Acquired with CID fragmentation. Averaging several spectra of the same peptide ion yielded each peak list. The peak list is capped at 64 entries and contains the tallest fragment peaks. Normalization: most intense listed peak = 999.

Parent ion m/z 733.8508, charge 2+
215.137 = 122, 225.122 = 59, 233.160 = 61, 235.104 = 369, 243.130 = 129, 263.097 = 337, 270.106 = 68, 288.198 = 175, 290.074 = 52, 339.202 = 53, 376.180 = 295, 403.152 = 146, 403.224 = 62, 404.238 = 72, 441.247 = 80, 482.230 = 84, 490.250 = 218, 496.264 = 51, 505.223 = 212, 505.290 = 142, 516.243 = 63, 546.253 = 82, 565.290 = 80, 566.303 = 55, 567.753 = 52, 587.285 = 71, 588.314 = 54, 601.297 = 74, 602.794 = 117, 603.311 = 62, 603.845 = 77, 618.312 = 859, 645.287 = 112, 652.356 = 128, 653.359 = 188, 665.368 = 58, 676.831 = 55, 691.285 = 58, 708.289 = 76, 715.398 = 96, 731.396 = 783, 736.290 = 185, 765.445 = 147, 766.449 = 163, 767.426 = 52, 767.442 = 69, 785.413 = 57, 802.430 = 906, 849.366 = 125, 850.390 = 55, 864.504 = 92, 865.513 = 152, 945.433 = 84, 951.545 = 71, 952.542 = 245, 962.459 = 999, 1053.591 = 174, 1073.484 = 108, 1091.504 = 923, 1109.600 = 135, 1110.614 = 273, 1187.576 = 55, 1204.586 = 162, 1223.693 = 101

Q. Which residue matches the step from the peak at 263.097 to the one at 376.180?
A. Gap of 113.083 observed, consistent with residue mass 113.084 for leucine or isoleucine (L/I).

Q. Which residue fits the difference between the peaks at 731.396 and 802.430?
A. They sit 71.034 apart, and that matches alanine (A) (residue mass 71.037).

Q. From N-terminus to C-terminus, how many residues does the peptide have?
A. 12 residues long.

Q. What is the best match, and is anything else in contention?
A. DFIEC[Carbamidomethyl]ALQSDLR (confident, 99%)

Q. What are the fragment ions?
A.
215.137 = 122 internal IE-28, 225.122 = 59 internal IE-18, 233.160 = 61 n/a, 235.104 = 369 a2, 243.130 = 129 internal IE, 263.097 = 337 b2, 270.106 = 68 n/a, 288.198 = 175 y2, 290.074 = 52 internal EC[Carbamidomethyl], 339.202 = 53 n/a, 376.180 = 295 b3, 403.152 = 146 internal IEC[Carbamidomethyl], 403.224 = 62 y3, 404.238 = 72 n/a, 441.247 = 80 n/a, 482.230 = 84 n/a, 490.250 = 218 y4, 496.264 = 51 n/a, 505.223 = 212 b4, 505.290 = 142 n/a, 516.243 = 63 n/a, 546.253 = 82 y9^2, 565.290 = 80 n/a, 566.303 = 55 n/a, 567.753 = 52 n/a, 587.285 = 71 n/a, 588.314 = 54 n/a, 601.297 = 74 n/a, 602.794 = 117 y10^2, 603.311 = 62 n/a, 603.845 = 77 n/a, 618.312 = 859 y5, 645.287 = 112 n/a, 652.356 = 128 n/a, 653.359 = 188 n/a, 665.368 = 58 n/a, 676.831 = 55 n/a, 691.285 = 58 n/a, 708.289 = 76 a6, 715.398 = 96 n/a, 731.396 = 783 y6, 736.290 = 185 b6, 765.445 = 147 n/a, 766.449 = 163 n/a, 767.426 = 52 n/a, 767.442 = 69 n/a, 785.413 = 57 y7-17, 802.430 = 906 y7, 849.366 = 125 b7, 850.390 = 55 n/a, 864.504 = 92 n/a, 865.513 = 152 n/a, 945.433 = 84 y8-17, 951.545 = 71 n/a, 952.542 = 245 n/a, 962.459 = 999 y8, 1053.591 = 174 n/a, 1073.484 = 108 y9-18, 1091.504 = 923 y9, 1109.600 = 135 n/a, 1110.614 = 273 n/a, 1187.576 = 55 n/a, 1204.586 = 162 y10, 1223.693 = 101 n/a

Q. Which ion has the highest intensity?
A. At m/z 962.459 the ion is y8, which denotes the last 8 residues (CALQSDLR), charge 1+.